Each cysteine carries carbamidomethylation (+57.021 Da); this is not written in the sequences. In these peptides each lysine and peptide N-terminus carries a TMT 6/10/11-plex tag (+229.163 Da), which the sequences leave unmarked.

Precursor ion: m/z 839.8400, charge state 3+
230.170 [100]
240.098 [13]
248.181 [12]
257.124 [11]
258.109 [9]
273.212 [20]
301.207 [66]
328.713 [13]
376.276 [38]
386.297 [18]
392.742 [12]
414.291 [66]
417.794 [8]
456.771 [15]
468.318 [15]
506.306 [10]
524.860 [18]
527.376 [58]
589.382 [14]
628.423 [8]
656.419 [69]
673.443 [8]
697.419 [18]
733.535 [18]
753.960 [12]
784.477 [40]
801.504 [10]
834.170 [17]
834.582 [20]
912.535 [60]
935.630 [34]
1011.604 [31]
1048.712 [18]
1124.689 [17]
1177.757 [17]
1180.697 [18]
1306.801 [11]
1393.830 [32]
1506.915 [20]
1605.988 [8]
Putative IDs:
1. AILEQQVLSEELTTKK (high)
Modifications: only the fixed ones; Mass error: -2.1 ppm; Share of listed intensity explained: 91%; Backbone bonds with an ion: 15 of 15; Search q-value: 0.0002; Protein: Microtubule-actin cross-linking factor 1, isoforms 1/2/3/4/5 (MACF1, Q9UPN3); Protein positions: 1463-1478; Order taken from the database: none
Peak annotations: cleaved tag (230.170), b4+ (656.419), b2+ (414.291), b1+ (301.207), b6+ (912.535), b3+ (527.376), b5+ (784.477), y1+ (376.276), y4+ (935.630), y8+ (1393.830), b7+ (1011.604), y9+ (1506.915), a1+ (273.212), y3+ (834.582), y2+ (733.535), y5++ (524.860), y8++ (697.419), a2+ (386.297), y5+ (1048.712), parent-NH3+++ (834.170), b8+ (1124.689), y6+ (1177.757), y4++ (468.318), y6++ (589.382), internal EQ-H2O (240.098), y9++ (753.960), y7+ (1306.801), internal QQ (257.124), internal EQ (258.109), y3++ (417.794), internal LTTK (673.443), y10+ (1605.988), a4+ (628.423)

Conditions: Material from Homo sapiens was analysed. Sample details: material: lung tissue; clinical group: never-smoker lung adenocarcinoma without EGFR or ALK alteration; extract: tryptic peptides, high-pH reversed-phase fraction, global proteome; fraction: 3. The proteins underwent trypsin digestion. Acquisition details: instrument Q Exactive, fragmentation HCD.